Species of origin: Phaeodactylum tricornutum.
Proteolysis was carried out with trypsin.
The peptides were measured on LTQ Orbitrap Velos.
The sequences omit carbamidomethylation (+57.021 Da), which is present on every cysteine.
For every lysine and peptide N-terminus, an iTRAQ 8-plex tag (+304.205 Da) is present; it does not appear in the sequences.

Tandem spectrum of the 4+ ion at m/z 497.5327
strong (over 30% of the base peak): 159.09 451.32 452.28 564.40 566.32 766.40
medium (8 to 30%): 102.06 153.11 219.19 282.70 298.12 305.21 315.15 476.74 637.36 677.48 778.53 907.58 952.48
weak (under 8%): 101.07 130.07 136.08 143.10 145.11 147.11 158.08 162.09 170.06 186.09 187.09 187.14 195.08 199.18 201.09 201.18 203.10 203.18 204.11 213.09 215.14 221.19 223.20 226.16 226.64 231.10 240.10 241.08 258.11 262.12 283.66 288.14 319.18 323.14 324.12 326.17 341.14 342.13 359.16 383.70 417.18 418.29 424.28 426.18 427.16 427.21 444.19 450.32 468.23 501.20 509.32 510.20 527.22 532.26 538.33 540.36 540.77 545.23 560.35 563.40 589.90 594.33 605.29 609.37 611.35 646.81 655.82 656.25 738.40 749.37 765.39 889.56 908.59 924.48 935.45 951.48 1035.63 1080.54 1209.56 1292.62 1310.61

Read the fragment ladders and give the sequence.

At charge 4+, a precursor m/z of 497.5327 gives a neutral mass of 1986.102 Da.

y ladder (C-terminus first), start = water + proton (19.018):
y1 451.32: +432.30 = K(+304.21)
y2 564.40: +113.08 = L/I
y3 677.48: +113.08 = L/I
y4 778.53: +101.05 = T
y5 907.58: +129.05 = E
y6 1035.63: +128.05 = Q
From: last y ion; to: whole peptide (MH+); difference: 951.48 = a gap of unknown composition

Start at 1.007 (a proton) and follow the b series from the N-terminus:
b1 452.28: +451.27 = F with the terminal +304.21
b2 566.32: +114.04 = N
b3 637.36: +71.04 = A
b4 766.40: +129.04 = E
b5 952.48: +186.08 = W
b6 1080.54: +128.06 = Q
b8 1310.61: +230.07 = tentatively D + D
From the final b ion to the whole peptide (MH+ minus water): 658.49 = a gap of unknown composition

The matching peptide is FNAEWQETLLK; 1986.104 Da is its calculated mass. Caveat: nothing in these steps tells L from I.

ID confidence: 99%
Peak annotations: 451.32 = y1; 226.16 = y1²⁺; 564.40 = y2; 282.70 = y2²⁺; 677.48 = y3; 778.53 = y4; 907.58 = y5; 1035.63 = y6; 611.35 = y7²⁺; 452.28 = b1; 566.32 = b2; 637.36 = b3; 766.40 = b4; 952.48 = b5; 1080.54 = b6; 1310.61 = b8; 889.56 = y5-H2O; 509.32 = y6-H2O²⁺; 749.37 = b4-NH3; 935.45 = b5-NH3; 1292.62 = b8-H2O; 424.28 = a1; 538.33 = a2; 609.37 = a3; 738.40 = a4; 924.48 = a5; 186.09 = int NA; 187.14 = int TL-CO; 201.09 = int AE; 203.10 = int ET-CO; 213.09 = int ET-H2O; 215.14 = int TL; 231.10 = int ET; 240.10 = int QE-H2O; 258.11 = int QE; 315.15 = int WQ; 341.14 = int QET-H2O; 359.16 = int QET; 426.18 = int EWQ-H2O; 444.19 = int EWQ; 501.20 = int NAEW; 545.23 = int WQET; 101.07 = imm Q; 102.06 = imm E; 159.09 = imm W; 305.21 = whole tag